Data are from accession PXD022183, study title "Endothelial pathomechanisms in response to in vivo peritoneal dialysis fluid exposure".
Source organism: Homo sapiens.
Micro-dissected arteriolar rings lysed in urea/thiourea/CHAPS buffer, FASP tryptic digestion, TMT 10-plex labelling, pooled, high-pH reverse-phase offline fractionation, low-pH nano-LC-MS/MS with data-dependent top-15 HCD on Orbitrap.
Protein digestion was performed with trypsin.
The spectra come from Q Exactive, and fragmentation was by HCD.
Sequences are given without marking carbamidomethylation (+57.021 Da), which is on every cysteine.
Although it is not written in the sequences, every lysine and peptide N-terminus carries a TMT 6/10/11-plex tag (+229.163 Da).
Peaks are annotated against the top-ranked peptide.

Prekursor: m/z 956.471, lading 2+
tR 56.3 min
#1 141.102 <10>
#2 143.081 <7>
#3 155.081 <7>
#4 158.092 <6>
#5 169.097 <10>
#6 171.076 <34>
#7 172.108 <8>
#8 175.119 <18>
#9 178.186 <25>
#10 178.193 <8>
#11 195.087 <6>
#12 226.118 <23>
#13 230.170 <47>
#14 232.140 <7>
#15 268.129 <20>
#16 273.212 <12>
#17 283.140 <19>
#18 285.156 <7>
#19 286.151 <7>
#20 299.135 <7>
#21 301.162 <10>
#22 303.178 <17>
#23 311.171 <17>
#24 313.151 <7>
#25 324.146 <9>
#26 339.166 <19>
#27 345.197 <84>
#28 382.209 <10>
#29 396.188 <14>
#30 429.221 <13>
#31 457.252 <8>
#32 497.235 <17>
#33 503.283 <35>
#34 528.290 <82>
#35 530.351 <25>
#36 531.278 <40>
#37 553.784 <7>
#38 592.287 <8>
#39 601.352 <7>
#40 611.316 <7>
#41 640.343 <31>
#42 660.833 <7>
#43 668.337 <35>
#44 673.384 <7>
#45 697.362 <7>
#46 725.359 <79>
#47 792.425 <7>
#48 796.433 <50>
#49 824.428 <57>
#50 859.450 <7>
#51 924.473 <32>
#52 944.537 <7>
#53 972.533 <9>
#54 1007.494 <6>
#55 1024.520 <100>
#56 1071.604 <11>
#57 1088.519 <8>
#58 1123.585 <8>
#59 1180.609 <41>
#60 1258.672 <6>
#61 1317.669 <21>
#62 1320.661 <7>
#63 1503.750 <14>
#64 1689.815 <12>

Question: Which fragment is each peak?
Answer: y1 +R (175.119); y2 +G (232.140); y3 +A (303.178); y6 +AAM(ox) (592.287); y11 (1088.519); b1 +D (345.197); b2 +W (531.278); b3 +H (668.337); b4 +G (725.359); b5 +V (824.428); b8 2+ +PGQ (553.784); b10 +VD (1320.661); b10 2+ (660.833); y1-NH3 (158.092); y3-NH3 (286.151); y5-CH4SO (457.252); y6-CH4SO (528.290); y11-CH4SO (1024.520); y12-CH4SO (1123.585); y13-CH4SO (1180.609); y14-CH4SO (1317.669); y15-CH4SO (1503.750); a2 (503.283); a3 (640.343); a4 (697.362); a5 (796.433); p-CH4SO 2+ (924.473); int. PGQ (283.140); int. GQV (285.156); int. GVPG (311.171); int. VPGQ (382.209); int. PGQVD (497.235); tag ion (230.170)

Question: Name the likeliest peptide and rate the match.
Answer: DWHGVPGQVDAAM(ox)AGR
Certainty: secure, 99%

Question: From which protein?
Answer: Vitronectin (VTN, P04004), residues 338 to 353.

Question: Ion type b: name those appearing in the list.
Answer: b1, b2, b3, b4, b5, b8 and b10.

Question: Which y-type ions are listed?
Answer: y1, y2, y3, y6 and y11.